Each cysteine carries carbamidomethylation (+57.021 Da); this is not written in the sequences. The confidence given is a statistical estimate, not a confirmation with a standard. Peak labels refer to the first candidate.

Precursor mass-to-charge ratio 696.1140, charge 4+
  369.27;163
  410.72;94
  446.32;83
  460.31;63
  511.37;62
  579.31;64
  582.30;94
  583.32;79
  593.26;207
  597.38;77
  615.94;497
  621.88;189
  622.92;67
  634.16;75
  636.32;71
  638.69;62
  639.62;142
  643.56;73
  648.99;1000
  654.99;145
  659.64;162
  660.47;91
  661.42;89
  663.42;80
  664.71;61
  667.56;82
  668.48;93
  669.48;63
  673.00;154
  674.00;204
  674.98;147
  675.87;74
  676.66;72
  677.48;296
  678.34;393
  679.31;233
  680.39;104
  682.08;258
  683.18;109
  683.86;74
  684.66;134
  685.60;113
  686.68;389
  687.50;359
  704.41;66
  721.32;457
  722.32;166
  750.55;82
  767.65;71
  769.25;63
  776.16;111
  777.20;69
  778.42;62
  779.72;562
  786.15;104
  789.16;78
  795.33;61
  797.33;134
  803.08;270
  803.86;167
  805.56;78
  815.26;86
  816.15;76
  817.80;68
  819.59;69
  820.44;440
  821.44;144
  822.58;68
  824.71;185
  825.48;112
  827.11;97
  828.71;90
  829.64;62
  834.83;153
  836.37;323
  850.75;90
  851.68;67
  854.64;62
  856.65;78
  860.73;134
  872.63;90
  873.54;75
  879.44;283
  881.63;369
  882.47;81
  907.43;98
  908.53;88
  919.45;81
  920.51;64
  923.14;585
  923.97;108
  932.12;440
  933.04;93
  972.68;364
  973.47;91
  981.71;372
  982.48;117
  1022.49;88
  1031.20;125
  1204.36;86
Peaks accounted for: b16-H2O 2+ at 923.14, b20 3+ at 779.72, y6 at 721.32, b16 2+ at 932.12, y7 at 820.44, b17 2+ at 981.71, b15 2+ at 881.63, b17-H2O 2+ at 972.68, b22 3+ at 836.37, y5 at 593.26, y6 isotope at 722.32, y7 isotope at 821.44, b18 2+ at 1031.20, b21 2+ at 1204.36, y4 at 446.32, y8 at 919.45, y14 2+ at 805.56, y8 2+ at 460.31
Peptide candidates: {"VYTAEETKHIFSELLTVVQM[Oxidation]AVEK": "near certain, 99%"}
Molecular formula: C125H201N29O40S
Monoisotopic mass: 2780.4306 Da
Error: -1.3 ppm
Bonds covered: 9 of 23
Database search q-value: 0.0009

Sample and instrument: Organism: Magallana gigas. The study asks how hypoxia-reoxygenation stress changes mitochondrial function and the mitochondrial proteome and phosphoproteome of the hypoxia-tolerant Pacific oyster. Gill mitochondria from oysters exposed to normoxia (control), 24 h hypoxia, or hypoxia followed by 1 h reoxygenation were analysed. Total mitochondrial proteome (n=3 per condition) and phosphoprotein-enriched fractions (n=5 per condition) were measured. Sample conditions: material: gill mitochondria; extract: phosphoprotein-enriched mitochondrial proteins. Cleavage enzyme: trypsin. Precursor fragmentation: CID. Fragments were measured at unit resolution, so match them within 0.5 m/z.